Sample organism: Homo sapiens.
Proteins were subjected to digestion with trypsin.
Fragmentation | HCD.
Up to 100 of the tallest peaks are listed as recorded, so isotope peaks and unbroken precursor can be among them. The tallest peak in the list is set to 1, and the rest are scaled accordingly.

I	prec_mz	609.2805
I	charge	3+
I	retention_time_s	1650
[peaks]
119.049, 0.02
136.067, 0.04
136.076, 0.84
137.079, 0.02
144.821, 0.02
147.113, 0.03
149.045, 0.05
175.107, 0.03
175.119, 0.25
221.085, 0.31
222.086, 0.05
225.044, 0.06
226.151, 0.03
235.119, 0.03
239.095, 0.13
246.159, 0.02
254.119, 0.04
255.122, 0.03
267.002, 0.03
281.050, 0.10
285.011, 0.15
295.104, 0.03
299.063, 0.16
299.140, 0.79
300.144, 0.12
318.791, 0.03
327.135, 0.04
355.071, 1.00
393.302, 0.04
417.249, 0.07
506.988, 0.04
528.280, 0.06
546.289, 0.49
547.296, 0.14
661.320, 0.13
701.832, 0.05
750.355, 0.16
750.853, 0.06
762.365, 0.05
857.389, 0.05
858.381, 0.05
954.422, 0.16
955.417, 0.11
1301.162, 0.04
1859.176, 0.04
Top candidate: YYPPREEETN[+0.9840]EIER
Chance of being right: 99%
Elemental formula: C79H116N20O30 | Monoisotopic mass: 1824.8166 Da | Error: +1.7 ppm | Bond coverage: 7 of 13 | Source protein: Cysteine-rich secretory protein LCCL domain-containing 1 (CRISPLD1, Q9H336) | Precursor neutral mass: 1824.820 Da
Peak labels: 175.119 [y1]; 417.249 [y3]; 546.289 [y4]; 661.320 [y5]; 762.365 [y6]; 701.832 [y11²⁺]; 750.355 [y12²⁺]; 327.135 [b2]; 528.280 [y4-H2O]; 299.140 [a2]; 136.076 [imm Y]; 137.079 [imm Y+i]; 300.144 [a2+i]; 547.296 [y4+i]; 750.853 [y12²⁺+i]